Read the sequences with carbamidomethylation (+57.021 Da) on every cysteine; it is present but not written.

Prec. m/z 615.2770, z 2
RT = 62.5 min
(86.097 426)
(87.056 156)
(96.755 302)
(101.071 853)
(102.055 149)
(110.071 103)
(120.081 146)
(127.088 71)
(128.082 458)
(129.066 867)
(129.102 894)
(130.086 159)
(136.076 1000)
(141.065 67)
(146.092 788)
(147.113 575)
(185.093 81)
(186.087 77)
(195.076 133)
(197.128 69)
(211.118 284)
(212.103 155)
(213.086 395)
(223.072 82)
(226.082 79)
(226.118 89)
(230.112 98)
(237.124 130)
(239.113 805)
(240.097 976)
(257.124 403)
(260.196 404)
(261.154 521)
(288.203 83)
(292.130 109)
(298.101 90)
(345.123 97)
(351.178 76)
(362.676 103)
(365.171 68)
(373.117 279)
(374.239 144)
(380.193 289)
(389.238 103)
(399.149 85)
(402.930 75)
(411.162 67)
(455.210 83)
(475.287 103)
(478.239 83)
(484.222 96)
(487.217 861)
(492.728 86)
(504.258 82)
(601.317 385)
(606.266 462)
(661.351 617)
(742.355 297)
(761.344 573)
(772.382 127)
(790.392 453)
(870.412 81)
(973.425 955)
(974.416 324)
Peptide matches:
1. QQPDCPDELK | 99%
Modified residues: only the fixed ones; Elemental formula: C50H80N14O20S; Calculated monoisotopic mass: 1228.5394 Da; Explained intensity: 52%; Bonds covered: 6 of 9; Precursor neutral mass: 1228.539 Da; Order taken from the database: P3-D4, P6-D7
Assignments: 86.10 [immonium L/I] | 101.07 [a1] | 102.06 [immonium E] | 129.10 [y1-18] | 130.09 [y1-17] | 147.11 [y1] | 185.09 [internal-PD-28] | 213.09 [internal-PD] | 226.12 [internal-QP] | 239.11 [b2-18] | 240.10 [b2-17] | 257.12 [b2] | 260.20 [y2] | 373.12 [internal-PDC] | 389.24 [y3] | 455.21 [internal-PDEL] | 487.22 [y8(2+)] | 601.32 [y5] | 606.27 [precursor-18(2+)] | 761.34 [y6] | 973.43 [y8]
Probably mixed in: GPSHVTYQNAEGETINK (3+, m/z 615.63): 261.15 [y2] | 374.24 [y3] | 475.29 [y4] | 478.24 [b5] | 661.35 [y6] | 790.39 [y7] | 870.41 [b8]

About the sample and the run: Sample organism: Trichoplax sp. H2. Experimental condition: material: whole animals. The proteins had been digested by trypsin. Fragmentation was carried out by HCD, with Q Exactive as the instrument.